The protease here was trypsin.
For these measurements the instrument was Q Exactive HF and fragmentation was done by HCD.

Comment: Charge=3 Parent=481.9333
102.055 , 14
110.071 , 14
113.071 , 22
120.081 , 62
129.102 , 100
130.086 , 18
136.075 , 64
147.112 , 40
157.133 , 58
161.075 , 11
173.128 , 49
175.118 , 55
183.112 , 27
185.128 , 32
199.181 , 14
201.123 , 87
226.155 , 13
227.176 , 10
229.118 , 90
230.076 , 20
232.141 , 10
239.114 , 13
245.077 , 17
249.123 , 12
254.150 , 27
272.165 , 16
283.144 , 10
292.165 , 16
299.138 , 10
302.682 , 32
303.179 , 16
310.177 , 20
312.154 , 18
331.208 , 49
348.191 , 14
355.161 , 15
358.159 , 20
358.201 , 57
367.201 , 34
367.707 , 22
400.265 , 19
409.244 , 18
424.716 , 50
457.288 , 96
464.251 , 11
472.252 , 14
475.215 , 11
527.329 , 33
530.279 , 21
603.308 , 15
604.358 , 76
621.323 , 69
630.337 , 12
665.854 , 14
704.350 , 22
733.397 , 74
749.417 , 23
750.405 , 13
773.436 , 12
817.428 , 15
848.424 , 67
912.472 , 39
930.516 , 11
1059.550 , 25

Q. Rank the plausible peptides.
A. IASLFYKPDVYK
Conf.: 99%

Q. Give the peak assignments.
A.
ion	m/z
immonium F	120.081
y1-H2O	129.102
y1-NH3	130.086
immonium Y	136.075
y1	147.112
a2	157.133
b2	185.128
b3-H2O	254.150
y2-H2O	292.165
y2	310.177
int(PDV)	312.154
int(SLF)	348.191
y3	409.244
int(PDVY)	475.215
y8²⁺	530.279
y5-H2O	603.308
y5	621.323
y10²⁺	630.337
y11²⁺	665.854
y6	749.417
y7	912.472
y8	1059.550

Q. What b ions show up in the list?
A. b2.

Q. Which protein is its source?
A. Adenylate kinase (adk, A0A1H4N3L5, Maribacter dokdonensis), residues 126 to 137.

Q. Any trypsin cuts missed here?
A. No, none.

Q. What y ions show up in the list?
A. y1, y2, y3, y5, y6, y7, y8, y10 and y11.